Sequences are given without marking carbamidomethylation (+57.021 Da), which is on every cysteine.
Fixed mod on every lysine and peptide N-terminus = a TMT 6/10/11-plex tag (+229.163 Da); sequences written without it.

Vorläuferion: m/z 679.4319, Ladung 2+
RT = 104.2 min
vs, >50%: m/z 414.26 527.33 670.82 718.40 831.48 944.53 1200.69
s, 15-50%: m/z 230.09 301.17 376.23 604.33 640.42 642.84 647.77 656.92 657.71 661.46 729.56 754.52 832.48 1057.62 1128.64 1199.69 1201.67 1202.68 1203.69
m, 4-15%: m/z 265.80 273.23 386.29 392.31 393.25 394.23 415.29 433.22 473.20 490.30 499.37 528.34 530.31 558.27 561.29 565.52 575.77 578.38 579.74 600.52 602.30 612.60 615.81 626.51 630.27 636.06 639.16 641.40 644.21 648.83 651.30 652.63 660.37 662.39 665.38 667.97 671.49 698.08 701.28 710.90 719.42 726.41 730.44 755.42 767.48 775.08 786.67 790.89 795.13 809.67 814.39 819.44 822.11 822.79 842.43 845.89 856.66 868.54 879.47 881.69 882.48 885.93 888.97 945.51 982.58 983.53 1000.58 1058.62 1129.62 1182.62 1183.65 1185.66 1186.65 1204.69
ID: ALILNNNK
Conf.: secure
Modified residues: only the fixed ones | Molecular formula: C55[13C]8H110N14[15N]2O16 | Precursor mass error: -0.2 ppm | Intensity explained: 55% | Taxon: Mus musculus | Residues whose order the peaks leave open: none
Ion assignments:
a1+: 273.23
b1+: 301.17
y1+: 376.23
a2+: 386.29
b2+: 414.26
b2+ 13C: 415.29
y2+: 490.30
a3+: 499.37
b3+: 527.33
b3+ 13C: 528.34
y3+: 604.33
b4+: 640.42
b4+ 13C: 641.40
precursor-H2O++: 670.82
y4-NH3+: 701.28
y4+: 718.40
y4+ 13C: 719.42
b5+: 754.52
b5+ 13C: 755.42
y5-NH3+: 814.39
y5+: 831.48
y5+ 13C: 832.48
b6+: 868.54
y6+: 944.53
y6+ 13C: 945.51
b7+: 982.58
b7+ 13C: 983.53
y7+: 1057.62
y7+ 13C: 1058.62

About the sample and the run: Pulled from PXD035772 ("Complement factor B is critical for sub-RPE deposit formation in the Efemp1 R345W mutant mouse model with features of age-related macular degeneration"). This sample is of Mus musculus origin. Protein digestion was performed with trypsin. MS instrument: Orbitrap Fusion Lumos | fragmentation: CID. Fragment masses are of low resolution, good to about 0.5 m/z.